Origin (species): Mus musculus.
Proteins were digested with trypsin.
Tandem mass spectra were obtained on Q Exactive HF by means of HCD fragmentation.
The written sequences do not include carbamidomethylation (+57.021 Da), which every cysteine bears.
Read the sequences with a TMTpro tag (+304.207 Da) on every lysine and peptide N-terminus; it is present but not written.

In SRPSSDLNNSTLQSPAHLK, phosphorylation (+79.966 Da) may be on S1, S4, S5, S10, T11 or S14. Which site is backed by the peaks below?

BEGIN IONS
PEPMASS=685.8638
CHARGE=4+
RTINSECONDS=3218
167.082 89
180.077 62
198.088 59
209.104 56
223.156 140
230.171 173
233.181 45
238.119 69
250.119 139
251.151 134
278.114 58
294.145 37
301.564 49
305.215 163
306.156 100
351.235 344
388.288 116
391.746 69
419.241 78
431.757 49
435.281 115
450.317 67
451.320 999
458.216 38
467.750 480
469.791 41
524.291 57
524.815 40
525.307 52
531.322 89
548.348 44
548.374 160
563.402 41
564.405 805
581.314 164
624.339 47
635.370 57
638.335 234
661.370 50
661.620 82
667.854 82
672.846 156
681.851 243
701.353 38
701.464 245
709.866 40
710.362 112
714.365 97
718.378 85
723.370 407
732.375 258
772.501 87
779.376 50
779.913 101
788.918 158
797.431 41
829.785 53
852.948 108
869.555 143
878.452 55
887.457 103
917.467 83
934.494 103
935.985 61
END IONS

S14, not T11, is consistent with b11^2 at 732.375, b12^2 at 788.918 and b13^2 at 852.948. The site that agrees with b10^2 at 681.851, b11^2 at 732.375 and b12^2 at 788.918 is S14 and not S10. Agreement with b6^2 at 467.750, b10^2 at 681.851 and b11^2 at 732.375 is found for S14 but not for S5. It sits on S14: SRPSSDLNNSTLQS(+79.97)PAHLK.

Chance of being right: 0.98
Matched peaks: 209.104 (internal-AH) | 223.156 (internal-HL-CO) | 251.151 (internal-HL) | 305.215 (tag ion) | 306.156 (internal-PAH) | 351.235 (y3^2) | 419.241 (internal-PAHL) | 435.281 (y5^2) | 451.320 (y1) | 467.750 (b6^2) | 469.791 (y6-H3PO4^2) | 524.291 (b7^2) | 531.322 (b2-NH3) | 548.348 (b2) | 564.405 (y2) | 581.314 (b8^2) | 638.335 (b9^2) | 661.370 (precursor-H3PO4^4) | 661.620 (precursor-H3PO4^4 isotope) | 672.846 (b10-H2O^2) | 681.851 (b10^2) | 701.464 (y3) | 723.370 (b11-H2O^2) | 732.375 (b11^2) | 772.501 (y4) | 779.913 (b12-H2O^2) | 788.918 (b12^2) | 852.948 (b13^2) | 869.555 (y5) | 887.457 (b14-H3PO4^2) | 917.467 (b6-NH3) | 934.494 (b6) | 935.985 (b15-H3PO4^2)